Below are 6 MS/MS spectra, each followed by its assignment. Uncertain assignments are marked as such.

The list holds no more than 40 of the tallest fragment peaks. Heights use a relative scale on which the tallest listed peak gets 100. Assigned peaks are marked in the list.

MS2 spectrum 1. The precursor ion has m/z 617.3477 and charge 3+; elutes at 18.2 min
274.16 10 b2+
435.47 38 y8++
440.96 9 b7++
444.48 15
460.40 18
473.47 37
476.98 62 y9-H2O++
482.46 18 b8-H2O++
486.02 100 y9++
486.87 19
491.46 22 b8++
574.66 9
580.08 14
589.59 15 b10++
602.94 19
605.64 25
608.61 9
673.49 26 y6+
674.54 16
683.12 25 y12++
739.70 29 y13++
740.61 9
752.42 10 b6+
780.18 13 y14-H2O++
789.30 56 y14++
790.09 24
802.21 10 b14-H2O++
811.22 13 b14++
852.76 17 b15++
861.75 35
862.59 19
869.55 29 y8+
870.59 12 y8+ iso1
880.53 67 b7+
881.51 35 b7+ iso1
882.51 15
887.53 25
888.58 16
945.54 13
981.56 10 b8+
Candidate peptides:
* LC[Carbamidomethyl]VLHEKTPVSEKVT[Dehydrated]K (confidence 0.30)
* LC[Carbamidomethyl]VLHEKT[Dehydrated]PVSEKVTK (confidence 0.15)
* LC[Carbamidomethyl]VLHEKTPVSE[Dehydrated]KVTK (confidence 0.15)
* LC[Carbamidomethyl]VLHEKTPVS[Dehydrated]EKVTK (confidence 0.10)

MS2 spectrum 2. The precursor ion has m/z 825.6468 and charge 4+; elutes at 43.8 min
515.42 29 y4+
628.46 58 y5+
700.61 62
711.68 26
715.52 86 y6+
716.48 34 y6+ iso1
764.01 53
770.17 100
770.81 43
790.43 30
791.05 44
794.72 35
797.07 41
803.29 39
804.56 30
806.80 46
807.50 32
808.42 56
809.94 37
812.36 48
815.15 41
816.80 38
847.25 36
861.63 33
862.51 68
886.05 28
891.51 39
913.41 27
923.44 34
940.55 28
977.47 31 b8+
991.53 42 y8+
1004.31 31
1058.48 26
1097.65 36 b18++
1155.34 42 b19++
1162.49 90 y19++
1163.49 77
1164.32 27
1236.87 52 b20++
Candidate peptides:
* VGTR[Methyl]C[Carbamidomethyl]C[Carbamidomethyl]TKPESERMPC[Carbamidomethyl]TEDYLSLILNR (confidence 0.15)
* VGTRC[Carbamidomethyl]C[Carbamidomethyl]TK[Methyl]PESERMPC[Carbamidomethyl]TEDYLSLILNR (confidence 0.15)

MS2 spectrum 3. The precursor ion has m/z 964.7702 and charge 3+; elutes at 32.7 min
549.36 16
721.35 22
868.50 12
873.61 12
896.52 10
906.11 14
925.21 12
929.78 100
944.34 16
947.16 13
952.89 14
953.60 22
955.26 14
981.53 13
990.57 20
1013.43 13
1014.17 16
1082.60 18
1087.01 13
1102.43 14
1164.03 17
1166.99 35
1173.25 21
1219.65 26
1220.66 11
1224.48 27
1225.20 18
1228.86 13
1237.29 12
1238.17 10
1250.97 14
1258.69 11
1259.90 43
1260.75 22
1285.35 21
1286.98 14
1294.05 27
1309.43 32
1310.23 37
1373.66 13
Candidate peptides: unassigned

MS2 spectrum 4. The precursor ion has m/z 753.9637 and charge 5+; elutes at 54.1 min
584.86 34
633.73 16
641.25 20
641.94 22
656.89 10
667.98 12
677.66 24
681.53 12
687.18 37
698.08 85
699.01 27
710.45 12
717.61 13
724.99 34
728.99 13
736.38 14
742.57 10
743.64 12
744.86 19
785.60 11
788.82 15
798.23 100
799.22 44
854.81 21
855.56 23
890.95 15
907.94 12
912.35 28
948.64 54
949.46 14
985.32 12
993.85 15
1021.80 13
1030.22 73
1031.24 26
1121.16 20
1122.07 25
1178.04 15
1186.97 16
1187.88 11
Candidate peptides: unknown

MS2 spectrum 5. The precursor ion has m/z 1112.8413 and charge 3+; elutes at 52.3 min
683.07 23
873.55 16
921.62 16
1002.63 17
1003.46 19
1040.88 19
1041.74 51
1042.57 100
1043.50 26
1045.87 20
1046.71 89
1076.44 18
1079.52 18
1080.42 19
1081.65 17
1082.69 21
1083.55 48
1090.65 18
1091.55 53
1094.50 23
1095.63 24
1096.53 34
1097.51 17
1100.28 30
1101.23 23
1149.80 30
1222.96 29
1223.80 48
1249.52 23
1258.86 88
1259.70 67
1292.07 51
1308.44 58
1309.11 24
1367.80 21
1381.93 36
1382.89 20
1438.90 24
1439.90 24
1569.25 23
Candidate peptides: no peptide assigned

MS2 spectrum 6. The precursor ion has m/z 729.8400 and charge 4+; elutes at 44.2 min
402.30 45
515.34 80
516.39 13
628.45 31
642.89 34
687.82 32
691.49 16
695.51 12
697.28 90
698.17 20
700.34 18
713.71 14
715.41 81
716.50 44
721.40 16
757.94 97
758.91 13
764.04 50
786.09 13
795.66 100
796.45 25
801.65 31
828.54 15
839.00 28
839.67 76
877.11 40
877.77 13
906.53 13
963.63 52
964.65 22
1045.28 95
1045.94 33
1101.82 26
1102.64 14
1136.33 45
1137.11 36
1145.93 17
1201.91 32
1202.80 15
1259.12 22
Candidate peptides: no peptide assigned

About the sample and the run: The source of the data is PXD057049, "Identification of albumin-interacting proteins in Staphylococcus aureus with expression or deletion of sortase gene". The sample was prepared from Staphylococcus aureus. The sample: genotype: srtA deletion; treatment: albumin bait; extract: albumin pull-down. The digestion used trypsin. Instrument: LTQ Orbitrap Elite, CID. Fragment m/z values are accurate only to about 0.5.